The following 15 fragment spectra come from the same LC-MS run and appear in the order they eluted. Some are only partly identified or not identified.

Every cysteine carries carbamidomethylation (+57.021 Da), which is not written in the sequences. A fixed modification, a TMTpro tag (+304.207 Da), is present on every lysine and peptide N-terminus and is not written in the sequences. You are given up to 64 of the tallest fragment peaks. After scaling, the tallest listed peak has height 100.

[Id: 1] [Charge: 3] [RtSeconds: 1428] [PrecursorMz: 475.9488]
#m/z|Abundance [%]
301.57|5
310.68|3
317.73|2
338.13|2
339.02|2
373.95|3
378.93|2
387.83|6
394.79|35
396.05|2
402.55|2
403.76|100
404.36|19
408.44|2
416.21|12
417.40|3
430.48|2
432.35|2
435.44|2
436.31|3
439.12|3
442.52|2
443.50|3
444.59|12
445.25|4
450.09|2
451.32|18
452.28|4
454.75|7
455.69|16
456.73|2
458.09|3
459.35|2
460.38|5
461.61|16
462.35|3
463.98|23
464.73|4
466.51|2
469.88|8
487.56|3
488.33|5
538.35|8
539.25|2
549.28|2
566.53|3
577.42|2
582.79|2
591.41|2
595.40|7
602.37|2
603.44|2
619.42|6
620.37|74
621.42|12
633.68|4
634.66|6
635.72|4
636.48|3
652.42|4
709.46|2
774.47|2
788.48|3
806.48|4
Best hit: R(cit)SAPGGGSK
Conf.: 0.90
Next best: none close
Precursor mass error: +0.9 ppm
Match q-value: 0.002
Observed mass: 1424.825 Da
Annotated peaks: 451.32: y1; 538.35: y2; 595.40: y3; 652.42: y4; 709.46: y5; 806.48: y6; 403.76: y6 2+; 462.35: b1; 549.28: b2; 620.37: b3; 774.47: b5; 416.21: b6 2+; 444.59: b7 2+; 394.79: y6-H2O 2+; 602.37: b3-H2O; 452.28: y1 isotope; 539.25: y2 isotope; 621.42: b3 isotope

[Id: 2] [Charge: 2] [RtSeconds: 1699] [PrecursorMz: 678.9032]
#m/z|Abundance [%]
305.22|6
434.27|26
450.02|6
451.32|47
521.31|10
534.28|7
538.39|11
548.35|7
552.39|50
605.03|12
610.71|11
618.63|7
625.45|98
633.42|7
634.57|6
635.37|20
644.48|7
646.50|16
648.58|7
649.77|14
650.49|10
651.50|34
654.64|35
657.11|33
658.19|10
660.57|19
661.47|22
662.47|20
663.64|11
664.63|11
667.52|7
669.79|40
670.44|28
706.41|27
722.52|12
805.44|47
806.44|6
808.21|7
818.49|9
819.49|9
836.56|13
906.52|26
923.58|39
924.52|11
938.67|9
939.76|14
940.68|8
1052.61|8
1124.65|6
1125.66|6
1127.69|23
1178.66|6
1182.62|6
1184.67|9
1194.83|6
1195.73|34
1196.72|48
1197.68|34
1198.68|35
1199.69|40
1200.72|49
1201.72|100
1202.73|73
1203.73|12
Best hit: ESNAVTK
Conf.: 0.99
Next best: none close
Precursor mass error: +0.9 ppm
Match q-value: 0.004
Observed mass: 1355.792 Da
Specificity: one end was not made by the enzyme
Annotated peaks: 451.32: y1; 552.39: y2; 651.50: y3; 722.52: y4; 836.56: y5; 923.58: y6; 434.27: b1; 521.31: b2; 635.37: b3; 706.41: b4; 805.44: b5; 906.52: b6; 633.42: y3-H2O; 818.49: y5-H2O; 669.79: p-H2O 2+; 806.44: b5 isotope; 924.52: y6 isotope

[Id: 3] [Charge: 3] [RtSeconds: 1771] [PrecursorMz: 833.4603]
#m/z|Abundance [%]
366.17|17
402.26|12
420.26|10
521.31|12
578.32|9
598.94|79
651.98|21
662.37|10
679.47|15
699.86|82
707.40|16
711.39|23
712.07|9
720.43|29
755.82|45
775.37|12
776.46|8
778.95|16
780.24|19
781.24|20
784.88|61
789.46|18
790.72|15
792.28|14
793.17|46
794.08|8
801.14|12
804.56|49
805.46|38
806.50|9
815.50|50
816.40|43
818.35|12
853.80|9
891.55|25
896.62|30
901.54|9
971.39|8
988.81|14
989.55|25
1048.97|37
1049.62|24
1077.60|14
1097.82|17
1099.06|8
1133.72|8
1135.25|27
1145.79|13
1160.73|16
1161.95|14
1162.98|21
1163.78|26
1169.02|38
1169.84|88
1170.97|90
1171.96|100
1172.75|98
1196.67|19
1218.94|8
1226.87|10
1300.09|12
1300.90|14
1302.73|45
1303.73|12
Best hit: SEGEGKPQGEGKPASQ
Conf.: 0.99
Next best: none close
Precursor mass error: -0.1 ppm
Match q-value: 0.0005
Observed mass: 2497.359 Da
Specificity: one end was not made by the enzyme
Annotated peaks: 402.26: y4; 891.55: y6; 1077.60: y8; 1302.73: y10; 651.98: y10 2+; 896.62: y12 2+; 989.55: y14 2+; 521.31: b2; 578.32: b3; 707.40: b4; 1196.67: b6; 598.94: b6 2+; 711.39: b8 2+; 804.56: b10 2+; 1048.97: b12 2+; 699.86: b12 3+; 1097.82: b13 2+; 755.82: b14 3+; 784.88: b15 3+; 1303.73: y10 isotope

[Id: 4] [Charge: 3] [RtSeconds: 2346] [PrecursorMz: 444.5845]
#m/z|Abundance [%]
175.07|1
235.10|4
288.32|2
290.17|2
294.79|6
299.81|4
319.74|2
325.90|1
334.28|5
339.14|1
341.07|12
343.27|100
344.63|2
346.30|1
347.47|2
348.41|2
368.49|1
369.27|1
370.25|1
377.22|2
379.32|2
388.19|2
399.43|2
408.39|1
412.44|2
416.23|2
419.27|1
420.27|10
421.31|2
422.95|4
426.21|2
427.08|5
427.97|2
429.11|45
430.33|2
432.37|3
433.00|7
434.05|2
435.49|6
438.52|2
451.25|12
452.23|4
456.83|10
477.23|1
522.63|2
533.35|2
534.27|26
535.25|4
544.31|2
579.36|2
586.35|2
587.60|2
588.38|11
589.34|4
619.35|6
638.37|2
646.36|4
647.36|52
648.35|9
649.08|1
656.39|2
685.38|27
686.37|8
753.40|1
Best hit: N(deam)GGIPHYLR
Conf.: 0.99
Next best: none close
Precursor mass error: -0.1 ppm
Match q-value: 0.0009
Observed mass: 1330.732 Da
Annotated peaks: 451.25: y3; 588.38: y4; 294.79: y4 2+; 685.38: y5; 343.27: y5 2+; 456.83: y8 2+; 420.27: b1; 534.27: b3; 647.36: b4; 421.31: b1 isotope; 452.23: y3 isotope; 535.25: b3 isotope; 589.34: y4 isotope; 648.35: b4 isotope; 686.37: y5 isotope

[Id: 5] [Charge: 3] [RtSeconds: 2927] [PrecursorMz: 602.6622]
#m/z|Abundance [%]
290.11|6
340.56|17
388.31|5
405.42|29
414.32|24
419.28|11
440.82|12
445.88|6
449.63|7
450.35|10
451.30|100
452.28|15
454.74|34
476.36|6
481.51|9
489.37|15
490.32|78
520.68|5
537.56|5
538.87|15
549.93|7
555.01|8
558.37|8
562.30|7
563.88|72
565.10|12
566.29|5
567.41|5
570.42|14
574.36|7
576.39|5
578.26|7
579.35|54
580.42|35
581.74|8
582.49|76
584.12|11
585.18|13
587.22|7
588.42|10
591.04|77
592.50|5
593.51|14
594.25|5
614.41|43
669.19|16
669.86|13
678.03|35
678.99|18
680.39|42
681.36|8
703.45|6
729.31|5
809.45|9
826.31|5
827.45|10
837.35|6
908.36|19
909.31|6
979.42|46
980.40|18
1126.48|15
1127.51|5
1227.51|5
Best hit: MER(cit)DAAFTQK
Conf.: 0.90
Next best: none close
Precursor mass error: +0.5 ppm
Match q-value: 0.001
Observed mass: 1804.965 Da
Annotated peaks: 451.30: y1; 579.35: y2; 290.11: y2 2+; 680.39: y3; 827.45: y4; 414.32: y4 2+; 449.63: y5 2+; 837.35: b4; 419.28: b4 2+; 908.36: b5; 454.74: b5 2+; 979.42: b6; 490.32: b6 2+; 1126.48: b7; 563.88: b7 2+; 1227.51: b8; 614.41: b8 2+; 678.03: b9 2+; 562.30: y2-NH3; 809.45: y4-H2O; 440.82: y5-H2O 2+; 476.36: y6-H2O 2+; 669.19: b9-H2O 2+; 452.28: y1 isotope; 681.36: y3 isotope; 909.31: b5 isotope; 980.40: b6 isotope; 1127.51: b7 isotope

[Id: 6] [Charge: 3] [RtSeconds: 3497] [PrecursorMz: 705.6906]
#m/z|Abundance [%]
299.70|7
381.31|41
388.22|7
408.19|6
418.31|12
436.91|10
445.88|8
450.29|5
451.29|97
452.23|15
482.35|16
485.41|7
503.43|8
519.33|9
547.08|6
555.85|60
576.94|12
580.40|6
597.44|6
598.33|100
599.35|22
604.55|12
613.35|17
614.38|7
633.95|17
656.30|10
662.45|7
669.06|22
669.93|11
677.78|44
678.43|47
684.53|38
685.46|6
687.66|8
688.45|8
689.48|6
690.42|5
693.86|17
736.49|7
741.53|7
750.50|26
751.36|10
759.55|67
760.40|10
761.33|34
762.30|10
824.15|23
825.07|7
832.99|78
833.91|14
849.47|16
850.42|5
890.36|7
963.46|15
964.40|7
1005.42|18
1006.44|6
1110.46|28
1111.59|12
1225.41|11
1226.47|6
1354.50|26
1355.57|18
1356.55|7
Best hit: LTN(deam)SQNFDEYM(ox)K
Conf.: 0.70
Next best: LTNSQ(deam)NFDEYM(ox)K (0.15); LTNSQN(deam)FDEYM(ox)K (0.05)
Observed mass: 2114.050 Da
Annotated peaks under the best match: 451.29: y1; 598.33: y2; 299.70: y2 2+; 761.33: y3; 381.31: y3 2+; 890.36: y4; 445.88: y4 2+; 1005.42: y5; 503.43: y5 2+; 576.94: y6 2+; 633.95: y7 2+; 741.53: y9 2+; 418.31: b1; 519.33: b2; 963.46: b6; 482.35: b6 2+; 1110.46: b7; 555.85: b7 2+; 1225.41: b8; 613.35: b8 2+; 1354.50: b9; 677.78: b9 2+; 759.55: b10 2+; 832.99: b11 2+; 669.06: b9-H2O 2+; 750.50: b10-H2O 2+; 849.47: y11 2+ or b5; 452.23: y1 isotope; 599.35: y2 isotope; 762.30: y3 isotope; 964.40: b6 isotope; 1006.44: y5 isotope; 1111.59: b7 isotope; 1226.47: b8 isotope; 1355.57: b9 isotope

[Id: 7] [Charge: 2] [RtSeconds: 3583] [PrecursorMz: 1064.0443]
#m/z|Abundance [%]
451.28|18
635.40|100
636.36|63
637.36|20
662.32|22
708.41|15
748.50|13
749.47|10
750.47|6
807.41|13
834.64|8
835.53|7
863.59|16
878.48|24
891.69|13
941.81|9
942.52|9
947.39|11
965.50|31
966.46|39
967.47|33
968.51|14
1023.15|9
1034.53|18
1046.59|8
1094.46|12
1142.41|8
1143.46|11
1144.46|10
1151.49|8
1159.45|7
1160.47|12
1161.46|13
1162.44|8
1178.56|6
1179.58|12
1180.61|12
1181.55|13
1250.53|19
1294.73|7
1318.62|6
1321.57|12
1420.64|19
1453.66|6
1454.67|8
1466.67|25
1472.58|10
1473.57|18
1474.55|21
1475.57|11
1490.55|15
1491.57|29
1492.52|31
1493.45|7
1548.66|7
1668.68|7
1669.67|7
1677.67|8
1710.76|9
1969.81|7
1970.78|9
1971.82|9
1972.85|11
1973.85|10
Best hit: SGN(deam)GNAAATAEENSPK
Conf.: 0.50
Next best: SGNGN(deam)AAATAEENSPK (0.10)
Observed mass: 2126.074 Da
Annotated peaks under the best match: 451.28: y1; 635.40: y3; 878.48: y5; 1179.58: y8; 1250.53: y9; 1321.57: y10; 1492.52: b13; 1474.55: b13-H2O; 1475.57: b13-H2O isotope; 1493.45: b13 isotope

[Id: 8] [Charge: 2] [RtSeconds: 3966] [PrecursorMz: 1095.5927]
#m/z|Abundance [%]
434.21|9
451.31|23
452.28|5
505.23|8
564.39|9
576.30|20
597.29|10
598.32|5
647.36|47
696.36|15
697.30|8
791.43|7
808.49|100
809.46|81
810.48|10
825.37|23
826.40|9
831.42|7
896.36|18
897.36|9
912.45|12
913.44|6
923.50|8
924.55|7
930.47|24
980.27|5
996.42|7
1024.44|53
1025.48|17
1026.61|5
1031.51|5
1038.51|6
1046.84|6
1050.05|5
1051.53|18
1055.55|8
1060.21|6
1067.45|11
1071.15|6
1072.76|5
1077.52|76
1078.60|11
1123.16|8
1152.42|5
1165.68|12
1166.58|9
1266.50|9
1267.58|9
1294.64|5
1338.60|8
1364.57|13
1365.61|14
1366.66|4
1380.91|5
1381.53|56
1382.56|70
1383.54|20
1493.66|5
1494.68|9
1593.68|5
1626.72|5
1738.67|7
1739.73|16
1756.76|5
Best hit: EYVEAQAGN(deam)DPFLK
Conf.: 0.80
Next best: EYVEAQAGNDPFLK picked at isotope +1 (0.05)
Observed mass: 2189.171 Da
Annotated peaks under the best match: 451.31: y1; 564.39: y2; 808.49: y4; 923.50: y5; 1038.51: y6; 1166.58: y8; 1294.64: y9; 1365.61: y10; 1494.68: y11; 1593.68: y12; 1756.76: y13; 434.21: b1; 597.29: b2; 696.36: b3; 825.37: b4; 896.36: b5; 1024.44: b6; 1152.42: b8; 1267.58: b9; 1382.56: b10; 1626.72: b12; 1739.73: b13; 791.43: y4-NH3; 1077.52: b7-H2O; 1364.57: b10-H2O; 996.42: a6; 452.28: y1 isotope; 598.32: b2 isotope; 697.30: b3 isotope; 826.40: b4 isotope; 897.36: b5 isotope; 1025.48: b6 isotope; 1078.60: b7-H2O isotope; 1366.66: y10 isotope; 1383.54: b10 isotope

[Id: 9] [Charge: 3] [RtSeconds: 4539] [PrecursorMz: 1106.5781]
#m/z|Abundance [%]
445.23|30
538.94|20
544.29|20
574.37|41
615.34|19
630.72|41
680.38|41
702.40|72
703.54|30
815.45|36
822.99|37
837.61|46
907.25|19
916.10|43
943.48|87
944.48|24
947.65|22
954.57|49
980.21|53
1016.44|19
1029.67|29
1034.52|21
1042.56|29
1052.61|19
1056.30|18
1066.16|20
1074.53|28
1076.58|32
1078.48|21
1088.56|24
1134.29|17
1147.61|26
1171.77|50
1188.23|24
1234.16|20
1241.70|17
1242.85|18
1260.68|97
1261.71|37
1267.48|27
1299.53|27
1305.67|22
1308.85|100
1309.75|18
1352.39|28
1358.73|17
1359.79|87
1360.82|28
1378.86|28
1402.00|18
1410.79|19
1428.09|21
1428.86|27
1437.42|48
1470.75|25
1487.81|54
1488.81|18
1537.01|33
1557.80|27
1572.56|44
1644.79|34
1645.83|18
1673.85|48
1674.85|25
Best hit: VQNTSLEAIVQN(deam)ASSDNQGIQLSAVQAAR
Conf.: 0.65
Next best: VQNTSLEAIVQ(deam)NASSDNQGIQLSAVQAAR (0.25)
Observed mass: 3316.712 Da
Annotated peaks under the best match: 445.23: y4; 544.29: y5; 615.34: y6; 702.40: y7; 815.45: y8; 943.48: y9; 1241.70: y12; 1470.75: y14; 1557.80: y15; 1644.79: y16; 822.99: y16 2+; 916.10: y18 2+; 980.21: y19 2+; 1029.67: y20 2+; 1242.85: y24 2+; 947.65: b6; 1076.58: b7; 538.94: b7 2+; 1147.61: b8; 1260.68: b9; 1359.79: b10; 1487.81: b11; 1673.85: b13; 837.61: b13 2+; 1188.23: b20 2+; 1308.85: b22 2+; 1352.39: b23 2+; 1437.42: b25 2+; 1537.01: b27 2+; 1572.56: b28 2+; 1378.86: b24-H2O 2+; 703.54: y7 isotope; 944.48: y9 isotope; 1261.71: b9 isotope; 1360.82: b10 isotope; 1488.81: b11 isotope; 1645.83: y16 isotope; 1674.85: b13 isotope

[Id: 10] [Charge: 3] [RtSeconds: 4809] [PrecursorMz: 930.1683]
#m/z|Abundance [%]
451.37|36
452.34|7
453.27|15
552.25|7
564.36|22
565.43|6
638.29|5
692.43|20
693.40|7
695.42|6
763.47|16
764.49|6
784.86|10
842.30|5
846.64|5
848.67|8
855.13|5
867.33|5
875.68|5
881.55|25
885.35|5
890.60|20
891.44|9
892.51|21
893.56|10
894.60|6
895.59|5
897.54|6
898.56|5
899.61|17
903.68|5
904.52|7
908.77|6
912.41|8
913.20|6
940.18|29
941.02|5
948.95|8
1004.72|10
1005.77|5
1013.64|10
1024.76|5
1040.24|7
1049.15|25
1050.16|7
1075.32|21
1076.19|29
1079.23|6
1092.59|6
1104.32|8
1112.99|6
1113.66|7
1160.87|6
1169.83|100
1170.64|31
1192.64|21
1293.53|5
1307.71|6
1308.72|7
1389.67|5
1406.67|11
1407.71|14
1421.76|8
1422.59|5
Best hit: LEESSN(deam)NLTQFQTVEAQLK
Conf.: 0.40
Next best: LEESSNN(deam)LTQFQTVEAQLK (0.35)
Observed mass: 2787.483 Da
Annotated peaks under the best match: 451.37: y1; 564.36: y2; 692.43: y3; 763.47: y4; 892.51: y5; 1092.59: y7; 912.41: y13 2+; 1192.64: b8; 1293.53: b9; 1421.76: b10; 784.86: b11 2+; 899.61: b13 2+; 948.95: b14 2+; 1049.15: b16 2+; 1169.83: b18 2+; 638.29: b9-H2O 2+; 890.60: b13-H2O 2+; 940.18: b14-H2O 2+; 1004.72: y15-H2O 2+ or b15-H2O 2+; 1013.64: y15 2+ or b15 2+; 452.34: y1 isotope; 565.43: y2 isotope; 693.40: y3 isotope; 764.49: y4 isotope; 893.56: y5 isotope; 1422.59: b10 isotope

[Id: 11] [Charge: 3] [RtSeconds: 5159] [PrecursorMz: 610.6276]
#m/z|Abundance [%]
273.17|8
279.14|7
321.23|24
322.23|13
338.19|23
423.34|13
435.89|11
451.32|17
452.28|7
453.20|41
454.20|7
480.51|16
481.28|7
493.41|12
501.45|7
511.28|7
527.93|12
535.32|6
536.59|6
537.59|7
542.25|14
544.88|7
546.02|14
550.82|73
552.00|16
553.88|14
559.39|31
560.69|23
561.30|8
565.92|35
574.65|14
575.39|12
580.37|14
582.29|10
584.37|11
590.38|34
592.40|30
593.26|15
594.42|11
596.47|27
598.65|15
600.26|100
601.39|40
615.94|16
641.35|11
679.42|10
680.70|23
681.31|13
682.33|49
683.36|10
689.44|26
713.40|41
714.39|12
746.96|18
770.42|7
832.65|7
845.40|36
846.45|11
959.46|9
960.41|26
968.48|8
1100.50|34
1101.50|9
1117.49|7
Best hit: DDFYDR(cit)LFDYR
Conf.: 0.90
Next best: none close
Precursor mass error: +0.9 ppm
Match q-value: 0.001
Observed mass: 1828.861 Da
Annotated peaks: 338.19: y2; 453.20: y3; 600.26: y4; 713.40: y5; 435.89: y6 2+; 493.41: y7 2+; 574.65: y8 2+; 535.32: b2; 682.33: b3; 845.40: b4; 960.41: b5; 1117.49: b6; 559.39: b6 2+; 615.94: b7 2+; 689.44: b8 2+; 746.96: b9 2+; 582.29: y4-H2O; 968.48: y7-NH3; 565.92: y8-H2O 2+; 454.20: y3 isotope; 601.39: y4 isotope; 683.36: b3 isotope; 714.39: y5 isotope; 846.45: b4 isotope

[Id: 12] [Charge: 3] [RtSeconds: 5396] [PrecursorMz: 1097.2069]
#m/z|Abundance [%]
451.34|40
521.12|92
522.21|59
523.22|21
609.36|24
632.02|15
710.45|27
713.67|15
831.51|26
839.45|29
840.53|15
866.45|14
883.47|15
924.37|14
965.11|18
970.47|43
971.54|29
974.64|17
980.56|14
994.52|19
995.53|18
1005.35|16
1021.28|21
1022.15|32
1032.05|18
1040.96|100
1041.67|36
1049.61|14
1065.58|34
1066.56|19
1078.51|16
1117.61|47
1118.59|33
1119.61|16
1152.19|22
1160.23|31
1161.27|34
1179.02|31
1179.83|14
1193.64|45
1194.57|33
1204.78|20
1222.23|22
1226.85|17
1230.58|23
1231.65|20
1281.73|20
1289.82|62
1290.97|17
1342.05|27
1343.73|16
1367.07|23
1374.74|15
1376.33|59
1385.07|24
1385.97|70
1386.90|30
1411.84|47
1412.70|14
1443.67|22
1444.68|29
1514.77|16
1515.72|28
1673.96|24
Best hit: AVDFQ(deam)EAQSYADDNSLLFMETSAK
Conf.: 0.45
Next best: AVDFQEAQSYADDN(deam)SLLFMETSAK (0.25); AVDFQEAQ(deam)SYADDNSLLFMETSAK (0.05)
Observed mass: 3288.599 Da
Annotated peaks under the best match: 451.34: y1; 609.36: y3; 710.45: y4; 839.45: y5; 970.47: y6; 1117.61: y7; 1230.58: y8; 1343.73: y9; 1005.35: y15 2+; 866.45: b5; 1444.68: b10; 1515.72: b11; 1385.07: b22 2+; 965.11: b15-H2O 2+; 1281.73: b20-H2O 2+ or b9; 840.53: y5 isotope; 971.54: y6 isotope; 1118.59: y7 isotope; 1231.65: y8 isotope

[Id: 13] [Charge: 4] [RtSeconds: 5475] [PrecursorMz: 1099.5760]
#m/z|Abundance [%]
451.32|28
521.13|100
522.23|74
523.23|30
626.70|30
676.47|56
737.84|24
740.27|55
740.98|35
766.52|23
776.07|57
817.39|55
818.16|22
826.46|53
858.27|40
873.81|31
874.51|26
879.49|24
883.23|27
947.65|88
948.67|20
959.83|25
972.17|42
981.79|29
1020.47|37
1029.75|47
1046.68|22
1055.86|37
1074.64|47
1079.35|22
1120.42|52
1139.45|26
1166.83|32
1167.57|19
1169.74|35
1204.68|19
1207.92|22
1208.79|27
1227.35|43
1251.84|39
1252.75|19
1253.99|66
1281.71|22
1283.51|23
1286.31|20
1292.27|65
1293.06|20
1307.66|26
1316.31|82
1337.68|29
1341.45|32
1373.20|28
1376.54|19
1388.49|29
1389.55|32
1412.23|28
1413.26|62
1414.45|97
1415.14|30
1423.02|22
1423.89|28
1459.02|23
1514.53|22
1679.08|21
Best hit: KEEQEVQATLESEEVDLNAGLHGNWTLEN(deam)AK
Conf.: 0.95
Next best: none close
Precursor mass error: +1.1 ppm
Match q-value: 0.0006
Observed mass: 4394.275 Da
Annotated peaks: 451.32: y1; 766.52: y4; 879.49: y5; 1166.83: y7; 1337.68: y9; 737.84: y10 2+; 972.17: y15 2+; 1029.75: y16 2+; 1079.35: y17 2+; 1207.92: y19 2+; 1251.84: y20 2+; 1316.31: y21 2+; 1423.02: y23 2+; 1459.02: y24 2+; 676.47: b6 2+; 776.07: b8 2+; 826.46: b9 2+; 883.23: b10 2+; 947.65: b11 2+; 1055.86: b13 2+; 1120.42: b14 2+; 1169.74: b15 2+; 1227.35: b16 2+; 1283.51: b17 2+; 1376.54: b19 2+; 1139.45: b25 3+; 1253.99: b28 3+; 1292.27: b29 3+

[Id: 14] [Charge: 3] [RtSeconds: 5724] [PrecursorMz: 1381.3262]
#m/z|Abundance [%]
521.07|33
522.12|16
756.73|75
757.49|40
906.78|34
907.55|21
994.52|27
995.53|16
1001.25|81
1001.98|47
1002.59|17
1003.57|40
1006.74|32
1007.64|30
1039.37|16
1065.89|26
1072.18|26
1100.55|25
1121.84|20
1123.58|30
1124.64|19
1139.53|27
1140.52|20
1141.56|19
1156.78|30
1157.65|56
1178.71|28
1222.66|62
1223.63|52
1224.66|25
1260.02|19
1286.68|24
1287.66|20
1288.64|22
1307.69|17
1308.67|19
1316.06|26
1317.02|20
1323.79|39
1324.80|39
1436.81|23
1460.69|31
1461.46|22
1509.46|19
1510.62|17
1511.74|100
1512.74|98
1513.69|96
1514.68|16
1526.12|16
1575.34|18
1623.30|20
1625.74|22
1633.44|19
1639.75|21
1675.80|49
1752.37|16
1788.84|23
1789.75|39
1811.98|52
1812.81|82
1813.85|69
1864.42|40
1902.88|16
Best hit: IYEGQVEVTGDEYN(deam)VESIDGQPGAFTCYLDAGLAR
Conf.: 0.60
Next best: IYEGQ(deam)VEVTGDEYNVESIDGQPGAFTCYLDAGLAR (0.15)
Observed mass: 4140.957 Da
Annotated peaks under the best match: 1139.53: y10; 1286.68: y11; 1511.74: y14; 756.73: y14 2+; 1639.75: y15; 1811.98: y17; 906.78: y17 2+; 1006.74: y19 2+; 1260.02: y23 2+; 1460.69: y27 2+; 994.52: b6; 1123.58: b7; 1222.66: b8; 1323.79: b9; 1902.88: b14; 1316.06: b21 2+; 1100.55: b17-H2O 2+; 995.53: b6 isotope; 1124.64: b7 isotope; 1140.52: y10 isotope; 1287.66: y11 isotope; 1512.74: y14 isotope

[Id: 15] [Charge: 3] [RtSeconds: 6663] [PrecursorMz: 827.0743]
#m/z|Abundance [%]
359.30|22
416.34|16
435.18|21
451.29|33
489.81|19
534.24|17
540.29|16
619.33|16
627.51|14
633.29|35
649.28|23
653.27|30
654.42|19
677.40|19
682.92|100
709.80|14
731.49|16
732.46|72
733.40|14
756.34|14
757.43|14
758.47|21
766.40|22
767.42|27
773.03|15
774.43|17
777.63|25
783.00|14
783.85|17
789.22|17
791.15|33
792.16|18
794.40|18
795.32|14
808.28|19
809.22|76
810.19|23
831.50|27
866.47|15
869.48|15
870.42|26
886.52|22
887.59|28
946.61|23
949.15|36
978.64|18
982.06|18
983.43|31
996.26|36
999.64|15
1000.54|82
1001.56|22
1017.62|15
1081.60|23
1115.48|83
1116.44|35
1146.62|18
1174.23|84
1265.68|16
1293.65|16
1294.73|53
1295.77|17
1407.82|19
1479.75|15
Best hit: QWIVFDGDVDPEWVENLN
Conf.: 0.90
Next best: none close
Precursor mass error: -0.7 ppm
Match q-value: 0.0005
Observed mass: 2478.201 Da
Specificity: one end was not made by the enzyme
Annotated peaks: 774.43: y6; 1000.54: y8; 1115.48: y9; 619.33: b2; 732.46: b3; 831.50: b4; 978.64: b5; 1265.68: b8; 633.29: b8 2+; 682.92: b9 2+; 1479.75: b10; 789.22: b11 2+; 946.61: b13 2+; 996.26: b14 2+; 1174.23: b17 2+; 756.34: y6-H2O; 757.43: y6-NH3; 983.43: y8-NH3; 731.49: b10-H2O 2+; 733.40: b3 isotope; 1001.56: y8 isotope; 1116.44: y9 isotope

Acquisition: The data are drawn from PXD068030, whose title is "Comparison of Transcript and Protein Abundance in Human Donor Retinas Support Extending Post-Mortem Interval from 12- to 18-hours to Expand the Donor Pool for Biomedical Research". This one is from Homo sapiens. Conditions of this sample: material: retina (macular punch inferior to fovea); mixed in multiplex: post-mortem interval 12 h and 18 h, 7 donors; fraction: high pH fraction 22% acetonitrile. The sample was digested using trypsin. The spectra come from Orbitrap Eclipse, and fragmentation was by CID. Fragment m/z values are accurate only to about 0.5.